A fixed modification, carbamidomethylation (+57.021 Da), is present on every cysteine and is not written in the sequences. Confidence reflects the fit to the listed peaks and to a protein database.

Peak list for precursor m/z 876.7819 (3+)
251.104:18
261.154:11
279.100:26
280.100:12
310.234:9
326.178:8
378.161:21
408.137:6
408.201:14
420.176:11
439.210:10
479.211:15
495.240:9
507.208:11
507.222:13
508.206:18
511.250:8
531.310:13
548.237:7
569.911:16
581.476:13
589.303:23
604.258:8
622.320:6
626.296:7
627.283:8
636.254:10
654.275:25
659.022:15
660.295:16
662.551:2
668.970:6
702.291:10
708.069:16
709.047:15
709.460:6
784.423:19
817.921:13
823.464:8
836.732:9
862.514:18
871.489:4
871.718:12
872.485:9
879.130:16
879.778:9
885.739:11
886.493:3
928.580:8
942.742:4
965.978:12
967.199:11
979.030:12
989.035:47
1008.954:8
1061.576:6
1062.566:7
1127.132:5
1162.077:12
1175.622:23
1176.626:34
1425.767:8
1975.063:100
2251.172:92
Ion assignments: 1975.06 is y17, 2251.17 is y19, 279.10 is b2, 654.28 is b5, 1175.62 is y20++, 378.16 is b3, 251.10 is a2, 479.21 is a4, 979.03 is y17-H2O++, 261.15 is y2, 507.21 is b4, 1061.58 is y18++, 871.49 is y8
Proposed sequence: DYVEFPSQLLEHWLATPEVLNK, very likely
Modifications: none | Precursor mass error: -1.2 ppm | Protein's organism: Flavobacterium johnsoniae | Neutral mass: 2627.324 Da | Order not fixed by the main ion series: D1-Y2, P6-L14, A15-L20, N21-K22

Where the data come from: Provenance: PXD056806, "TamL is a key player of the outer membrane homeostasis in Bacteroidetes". The specimen is from Flavobacterium johnsoniae. The study asks what the TamA-like lipoprotein TamL does in the Bacteroidota Flavobacterium johnsoniae, using an IPTG-controlled TamL depletion strain. Cells were grown with IPTG (TamL expressed) or without it (TamL depleted), and outer membrane fractions and outer membrane vesicles were compared by label-free proteomics, with lipidomics and pull-downs as further analyses. Sample conditions: medium: CYE medium. Peptides were produced with trypsin as the protease. Instrument | timsTOF Pro.